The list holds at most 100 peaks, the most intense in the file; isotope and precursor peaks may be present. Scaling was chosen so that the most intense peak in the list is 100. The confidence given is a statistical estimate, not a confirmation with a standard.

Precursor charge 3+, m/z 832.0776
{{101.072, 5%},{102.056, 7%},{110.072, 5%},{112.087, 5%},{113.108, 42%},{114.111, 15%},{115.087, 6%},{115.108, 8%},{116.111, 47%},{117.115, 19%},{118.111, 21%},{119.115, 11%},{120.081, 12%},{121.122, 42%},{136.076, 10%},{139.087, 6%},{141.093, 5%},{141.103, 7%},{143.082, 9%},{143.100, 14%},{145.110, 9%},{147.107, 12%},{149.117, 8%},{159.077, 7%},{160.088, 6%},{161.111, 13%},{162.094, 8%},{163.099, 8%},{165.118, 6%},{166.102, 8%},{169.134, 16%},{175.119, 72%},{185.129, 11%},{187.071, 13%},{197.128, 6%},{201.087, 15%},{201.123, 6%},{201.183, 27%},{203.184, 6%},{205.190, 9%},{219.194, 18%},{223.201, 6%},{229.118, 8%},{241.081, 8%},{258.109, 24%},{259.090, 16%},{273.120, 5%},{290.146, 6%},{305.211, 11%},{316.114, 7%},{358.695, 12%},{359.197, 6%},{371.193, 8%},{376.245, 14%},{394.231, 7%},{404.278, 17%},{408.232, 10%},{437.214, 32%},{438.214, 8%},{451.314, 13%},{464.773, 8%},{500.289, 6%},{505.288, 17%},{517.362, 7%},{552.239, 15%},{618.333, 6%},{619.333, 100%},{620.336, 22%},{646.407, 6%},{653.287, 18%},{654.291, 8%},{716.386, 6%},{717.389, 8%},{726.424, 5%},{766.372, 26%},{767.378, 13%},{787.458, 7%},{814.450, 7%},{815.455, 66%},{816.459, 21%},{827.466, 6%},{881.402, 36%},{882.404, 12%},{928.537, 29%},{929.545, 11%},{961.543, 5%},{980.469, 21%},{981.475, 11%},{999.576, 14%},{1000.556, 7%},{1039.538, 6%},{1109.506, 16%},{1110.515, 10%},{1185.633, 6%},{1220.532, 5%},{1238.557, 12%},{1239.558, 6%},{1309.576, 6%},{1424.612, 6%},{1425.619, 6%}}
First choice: [iTRAQ8plex]-AENPVIAADAEEVDLTDFDR
P(correct): 99%
Modified residues: an iTRAQ 8-plex tag on the N-terminus
Elemental formula: C100[13C]7H168N27[15N]O40
Monoisotopic mass: 2493.2178 Da
Cleavages seen: 19 of 19
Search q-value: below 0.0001
Species: Acanthochromis polyacanthus
Neutral mass: 2493.211 Da
Residues the ladder does not order: none
Identified fragments:
m/z 102.06: imm. E
m/z 112.09: imm. R-NH3
m/z 113.11: reporter ion
m/z 114.11: reporter ion
m/z 115.09: internal AA-CO
m/z 115.11: reporter ion
m/z 116.11: reporter ion
m/z 117.12: reporter ion
m/z 118.11: reporter ion
m/z 119.12: reporter ion
m/z 121.12: reporter ion
m/z 143.08: internal AA
m/z 159.08: internal AD-CO
m/z 169.13: internal PV-CO
m/z 175.12: y1
m/z 185.13: internal IA
m/z 187.07: internal AD
m/z 197.13: internal PV
m/z 201.09: internal AE
m/z 201.12: internal EV-CO
m/z 229.12: internal EV
m/z 241.08: internal EE-H2O
m/z 258.11: internal AAD
m/z 259.09: internal EE
m/z 273.12: y2-NH3
m/z 290.15: y2
m/z 305.21: cleaved tag
m/z 316.11: internal DAE
m/z 371.19: internal IAAD
m/z 376.25: b1
m/z 437.21: y3
m/z 438.21: y3 isotope
m/z 505.29: b2
m/z 552.24: y4
m/z 619.33: b3
m/z 620.34: b3 isotope
m/z 653.29: y5
m/z 654.29: y5 isotope
m/z 716.39: b4
m/z 766.37: y6
m/z 767.38: y6 isotope
m/z 787.46: a5
m/z 815.46: b5
m/z 816.46: b5 isotope
m/z 881.40: y7
m/z 882.40: y7 isotope
m/z 928.54: b6
m/z 929.55: b6 isotope
m/z 980.47: y8
m/z 981.48: y8 isotope
m/z 999.58: b7
m/z 1109.51: y9
m/z 1110.52: y9 isotope
m/z 1185.63: b9
m/z 1220.53: y10-H2O
m/z 1238.56: y10
m/z 1239.56: y10 isotope
m/z 1309.58: y11
m/z 1424.61: y12
m/z 1425.62: y12 isotope

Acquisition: The specimen is from Acanthochromis polyacanthus. The sample: material: whole brain; time: juvenile, 5 weeks old; extract: protein, tryptic peptides, SCX fractionated; mixed channels: control and elevated CO2 (short-term, long-term, inter-generational) for sensitive and tolerant parental phenotypes. Proteins were digested with trypsin. Which instrument? Q Exactive HF.